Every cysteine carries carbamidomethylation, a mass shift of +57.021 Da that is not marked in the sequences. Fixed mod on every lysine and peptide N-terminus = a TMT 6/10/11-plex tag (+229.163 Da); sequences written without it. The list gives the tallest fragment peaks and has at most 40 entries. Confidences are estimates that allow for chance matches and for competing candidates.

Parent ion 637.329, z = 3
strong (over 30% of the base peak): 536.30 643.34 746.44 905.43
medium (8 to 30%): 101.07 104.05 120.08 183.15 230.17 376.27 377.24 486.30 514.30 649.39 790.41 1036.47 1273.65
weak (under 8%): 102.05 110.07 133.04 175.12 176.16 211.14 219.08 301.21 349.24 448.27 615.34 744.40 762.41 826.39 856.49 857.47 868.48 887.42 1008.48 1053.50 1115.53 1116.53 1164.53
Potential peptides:
1) FHEFDMQPLCK, probability 0.99
Formula: C81[13C]8H134N18[15N]2O22S2
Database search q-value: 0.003
Protein match: LIM domain-containing protein (NEMVEDRAFT_v1g160257, A7RLT9)
Location: 303-313
Measured neutral mass: 1908.965 Da
Ions assigned: 101.07 (Q immonium); 102.05 (E immonium); 104.05 (M immonium); 110.07 (H immonium); 120.08 (F immonium); 133.04 (C(cam) immonium); 183.15 (int. PL-28); 211.14 (int. PL); 230.17 (tag ion); 349.24 (a1); 376.27 (y1); 377.24 (b1); 486.30 (a2); 514.30 (b2); 536.30 (y2); 615.34 (a3); 643.34 (b3); 649.39 (y3); 746.44 (y4); 762.41 (a4); 790.41 (b4); 857.47 (y5-17); 887.42 (b5-18); 905.43 (b5); 1008.48 (a6); 1036.47 (b6); 1164.53 (b7)

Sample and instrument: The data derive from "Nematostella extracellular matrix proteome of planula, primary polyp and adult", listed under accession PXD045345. Species: Nematostella vectensis. The sample: material: decellularized mesoglea (extracellular matrix). Proteins were subjected to digestion with trypsin. Acquired on Q Exactive.